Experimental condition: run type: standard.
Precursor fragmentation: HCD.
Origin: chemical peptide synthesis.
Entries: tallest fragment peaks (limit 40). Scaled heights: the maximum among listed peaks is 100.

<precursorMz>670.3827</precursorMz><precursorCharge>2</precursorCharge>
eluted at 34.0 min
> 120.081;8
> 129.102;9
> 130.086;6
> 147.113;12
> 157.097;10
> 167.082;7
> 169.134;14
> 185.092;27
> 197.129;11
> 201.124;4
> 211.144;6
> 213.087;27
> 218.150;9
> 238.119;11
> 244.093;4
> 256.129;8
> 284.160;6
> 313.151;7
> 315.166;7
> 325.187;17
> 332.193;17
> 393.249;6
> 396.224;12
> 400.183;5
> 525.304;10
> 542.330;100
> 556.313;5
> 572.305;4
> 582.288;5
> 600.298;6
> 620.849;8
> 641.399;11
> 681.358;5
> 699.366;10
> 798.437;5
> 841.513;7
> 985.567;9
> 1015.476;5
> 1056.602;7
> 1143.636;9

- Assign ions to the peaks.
  147.113  y1 +K
218.150  y2 +A
332.193  y3 +N
542.330  y5 +PL
641.399  y6 +V
841.513  y8 +SL
985.567  y10 +GS
1056.602  y11 +A
1143.636  y12 +S
620.849  y13^2 +P
197.129  b2 +VP
284.160  b3 +S
699.366  b8
798.437  b9 +V
129.102  y1-18
130.086  y1-17
201.124  y2-17
315.166  y3-17
525.304  y5-17
681.358  b8-18
169.134  a2
157.097  internal PS-28
167.082  internal PS-18
185.092  internal PS
211.144  internal PL
238.119  internal PSA-18
256.129  internal PSA
313.151  internal PSAG
325.187  internal PLN
396.224  internal PLNA
400.183  internal PSAGS

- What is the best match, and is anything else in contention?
  VPSAGSSLVPLNAK (99%)

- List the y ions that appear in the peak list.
  y1, y2, y3, y5, y6, y8, y10, y11, y12 and y13.